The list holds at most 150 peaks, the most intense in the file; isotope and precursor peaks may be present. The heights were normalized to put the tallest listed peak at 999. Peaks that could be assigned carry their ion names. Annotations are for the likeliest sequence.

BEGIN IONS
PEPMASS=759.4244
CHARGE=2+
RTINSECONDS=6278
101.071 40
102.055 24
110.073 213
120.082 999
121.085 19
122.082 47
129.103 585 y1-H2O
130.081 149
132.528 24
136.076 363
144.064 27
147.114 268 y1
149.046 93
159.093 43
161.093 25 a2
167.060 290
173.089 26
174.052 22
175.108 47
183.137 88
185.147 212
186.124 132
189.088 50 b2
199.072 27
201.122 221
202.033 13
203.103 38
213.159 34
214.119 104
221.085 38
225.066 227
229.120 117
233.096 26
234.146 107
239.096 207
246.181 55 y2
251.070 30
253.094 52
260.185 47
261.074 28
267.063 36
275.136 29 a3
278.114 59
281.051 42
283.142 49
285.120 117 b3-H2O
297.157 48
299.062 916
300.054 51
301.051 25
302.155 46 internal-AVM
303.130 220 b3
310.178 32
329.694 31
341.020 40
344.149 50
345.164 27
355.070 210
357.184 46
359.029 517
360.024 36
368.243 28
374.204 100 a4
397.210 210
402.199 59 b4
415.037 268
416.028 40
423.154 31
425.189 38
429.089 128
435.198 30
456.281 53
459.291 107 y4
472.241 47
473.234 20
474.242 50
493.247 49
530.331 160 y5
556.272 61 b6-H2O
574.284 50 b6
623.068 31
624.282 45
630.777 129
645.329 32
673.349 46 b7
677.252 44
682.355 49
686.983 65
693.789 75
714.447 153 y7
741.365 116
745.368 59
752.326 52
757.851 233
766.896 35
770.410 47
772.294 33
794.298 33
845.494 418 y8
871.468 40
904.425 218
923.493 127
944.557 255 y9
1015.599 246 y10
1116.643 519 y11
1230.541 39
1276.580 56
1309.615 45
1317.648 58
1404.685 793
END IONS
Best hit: TSNVTAVMAIANVVK, 0.99
Modified residues: none
Chemical formula: C65H116N18O21S
Calculated monoisotopic mass: 1516.8283 Da
Share of listed intensity explained: 27%
Bonds covered: 11 of 14
Neutral mass: 1516.834 Da

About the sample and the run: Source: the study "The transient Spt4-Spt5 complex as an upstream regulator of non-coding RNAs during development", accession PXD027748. The sample was prepared from Paramecium tetraurelia. The study examines the role of the Spt4-Spt5 elongation complex in germline non-coding transcription during meiosis in Paramecium tetraurelia. Cells expressing 3xFLAG-tagged Spt4mB or Spt5m, and control cells, were harvested at the start of the sexual cycle, and anti-FLAG pull-downs were analysed by mass spectrometry to identify interacting proteins. The peptides come from proteins digested with trypsin. For these measurements the instrument was Q Exactive.